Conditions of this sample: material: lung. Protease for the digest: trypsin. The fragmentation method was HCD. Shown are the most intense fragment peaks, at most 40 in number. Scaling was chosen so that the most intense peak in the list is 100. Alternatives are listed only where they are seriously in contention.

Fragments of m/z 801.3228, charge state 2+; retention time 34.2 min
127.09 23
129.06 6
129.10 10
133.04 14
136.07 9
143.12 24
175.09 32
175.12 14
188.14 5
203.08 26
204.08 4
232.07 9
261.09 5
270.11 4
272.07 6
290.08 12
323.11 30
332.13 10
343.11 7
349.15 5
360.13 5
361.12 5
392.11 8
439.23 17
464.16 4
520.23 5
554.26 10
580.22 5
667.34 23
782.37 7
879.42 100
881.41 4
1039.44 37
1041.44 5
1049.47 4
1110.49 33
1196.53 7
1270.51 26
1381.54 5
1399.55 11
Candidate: AMEC[Carbamidomethyl]AC[Carbamidomethyl]PDIDTYR
Probability: 99%
Formula: C64H100N18O24S3
Theoretical neutral mass: 1600.6320 Da
Matched intensity: 75%
Backbone bonds with an ion: 10 of 12
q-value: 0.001
Precursor neutral mass: 1600.631 Da
Specificity: one end was not made by the enzyme
Peak annotations: 175.12 [y1 +R], 439.23 [y3 +TY], 554.26 [y4 +D], 667.34 [y5 +I], 782.37 [y6 +D], 879.42 [y7 +P], 1039.44 [y8 +C[Carbamidomethyl]], 520.23 [y8^2], 1110.49 [y9 +A], 1270.51 [y10 +C[Carbamidomethyl]], 1399.55 [y11 +E], 203.08 [b2 +AM], 332.13 [b3 +E], 1381.54 [y11-18], 175.09 [a2], 204.08 [int C[Carbamidomethyl]A-28], 232.07 [int C[Carbamidomethyl]A], 261.09 [int ME], 272.07 [int EC[Carbamidomethyl]-18], 290.08 [int EC[Carbamidomethyl]], 343.11 [int EC[Carbamidomethyl]A-18], 361.12 [int EC[Carbamidomethyl]A], 392.11 [int C[Carbamidomethyl]AC[Carbamidomethyl]], 133.04 [C(cam) immonium], 136.07 [Y immonium]